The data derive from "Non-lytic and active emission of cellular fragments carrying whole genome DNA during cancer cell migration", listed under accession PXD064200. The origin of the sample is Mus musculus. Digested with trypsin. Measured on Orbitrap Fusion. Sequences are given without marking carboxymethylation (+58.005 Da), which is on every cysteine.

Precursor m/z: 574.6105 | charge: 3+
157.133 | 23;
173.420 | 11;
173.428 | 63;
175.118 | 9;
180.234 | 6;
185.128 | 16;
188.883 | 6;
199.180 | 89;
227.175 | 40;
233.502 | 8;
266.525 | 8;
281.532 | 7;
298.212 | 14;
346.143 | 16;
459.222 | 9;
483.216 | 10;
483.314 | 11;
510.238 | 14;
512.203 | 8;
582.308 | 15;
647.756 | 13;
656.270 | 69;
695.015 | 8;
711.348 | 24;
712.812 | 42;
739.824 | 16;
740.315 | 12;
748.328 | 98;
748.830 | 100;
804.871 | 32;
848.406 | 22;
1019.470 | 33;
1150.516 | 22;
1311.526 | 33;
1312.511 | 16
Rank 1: ILALCMGNHELYMR - confident, 99%
PTMs: only the fixed ones; Elemental formula: C74H120N20O21S3; Matched intensity: 78%; Bonds covered: 10 of 13; Neutral mass: 1720.810 Da; Order not fixed by the main ion series: G7-N8, L11-M13
Matched peaks: LA-CO internal (157.133) | y1 (175.118) | LA internal (185.128) | a2 (199.180) | b2 (227.175) | b3 (298.212) | ALC internal (346.143) | y8^2 (510.238) | y4 (582.308) | y10-NH3^2 (647.756) | y10^2 (656.270) | y5 (711.348) | y11^2 (712.812) | y12^2 (748.328) | y12^2 isotope (748.830) | y13^2 (804.871) | y6 (848.406) | y8 (1019.470) | y9 (1150.516) | y10 (1311.526)